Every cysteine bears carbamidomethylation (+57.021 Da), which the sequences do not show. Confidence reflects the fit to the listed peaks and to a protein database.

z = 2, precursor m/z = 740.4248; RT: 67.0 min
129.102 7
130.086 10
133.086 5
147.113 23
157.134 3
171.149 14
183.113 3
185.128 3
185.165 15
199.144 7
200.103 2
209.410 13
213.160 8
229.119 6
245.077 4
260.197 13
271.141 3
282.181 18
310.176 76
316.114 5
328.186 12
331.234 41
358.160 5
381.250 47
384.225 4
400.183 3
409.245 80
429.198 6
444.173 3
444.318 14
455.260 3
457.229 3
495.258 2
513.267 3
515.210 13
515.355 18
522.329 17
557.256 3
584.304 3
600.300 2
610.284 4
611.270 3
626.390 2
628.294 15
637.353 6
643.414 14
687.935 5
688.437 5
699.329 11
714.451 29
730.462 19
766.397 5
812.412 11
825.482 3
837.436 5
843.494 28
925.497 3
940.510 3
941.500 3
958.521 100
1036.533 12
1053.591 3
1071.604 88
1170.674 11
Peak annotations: 147.113 is y1, 260.197 is y2, 331.234 is y3, 444.318 is y4, 515.355 is y5, 643.414 is y6, 714.451 is y7, 843.494 is y8, 958.521 is y9, 1071.604 is y10, 1170.674 is y11, 310.176 is b3, 409.245 is b4, 522.329 is b5, 637.353 is b6, 766.397 is b7, 837.436 is b8, 1036.533 is b10, 129.102 is y1-H2O, 130.086 is y1-NH3, 626.390 is y6-NH3, 825.482 is y8-H2O, 940.510 is y9-H2O, 941.500 is y9-NH3, 1053.591 is y10-H2O, 183.113 is a2, 282.181 is a3, 381.250 is a4, 157.134 is AI-CO internal, 171.149 is VV-CO internal, 185.128 is AI internal, 185.165 is VL-CO internal, 199.144 is VV internal, 200.103 is AQ internal, 213.160 is VL internal, 229.119 is LD internal, 245.077 is DE internal, 271.141 is AQA internal, 316.114 is DEA internal, 328.186 is VLD internal, 358.160 is LDE internal, 384.225 is AQAI internal, 400.183 is EAQA internal, 429.198 is LDEA internal, 444.173 is DEAQ internal, 457.229 is VLDE internal
Interpretation: [-17.0265]-QVVVLDEAQAIALK [almost certain, 99%]
Error: +0.4 ppm
Bond coverage: 11 of 13
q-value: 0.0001
Species: Synechocystis sp.
Residues whose order the peaks leave open: Q1-V3

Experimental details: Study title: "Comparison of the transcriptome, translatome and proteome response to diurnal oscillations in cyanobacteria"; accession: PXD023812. The sample was obtained from Synechocystis sp. PCC 6803 substr. GT-I. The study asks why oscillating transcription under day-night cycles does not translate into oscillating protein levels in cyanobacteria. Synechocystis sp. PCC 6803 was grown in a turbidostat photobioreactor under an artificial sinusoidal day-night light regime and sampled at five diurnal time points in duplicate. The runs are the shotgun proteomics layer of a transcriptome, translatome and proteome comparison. Sample conditions: strain: PCC 6803 substrain GT-I; material: cells; medium: BG-11; setting: turbidostat photobioreactor, artificial day-night light regime, 7% CO2. enzyme=trypsin. Tandem mass spectra were obtained on Q Exactive HF by means of HCD fragmentation.